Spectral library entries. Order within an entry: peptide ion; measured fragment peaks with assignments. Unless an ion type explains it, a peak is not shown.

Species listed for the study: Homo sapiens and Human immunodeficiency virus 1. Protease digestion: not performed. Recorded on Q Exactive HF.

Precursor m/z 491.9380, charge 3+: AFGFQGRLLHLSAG
	120.08 1000 <immonium F>
	191.12 644 <a2>
	1255.69 402 <y12>
	110.07 165 <immonium H>
	219.11 114 <b2>
	1180.66 93 <y11-H2O>
	1237.68 90 <y12-H2O>
	484.25 61 <y5>
	251.15 53 <int(LH)>
	177.10 53 <int(FG-CO)>
	205.10 49 <int(FG)>
	1402.76 49 <y13>
	201.12 47 <int(LS)>
	1198.67 42 <y11>
	923.54 40 <y9>
	147.08 39 <y2>
	234.11 39 <y3>
	347.19 25 <y4>
Reliability: 0.99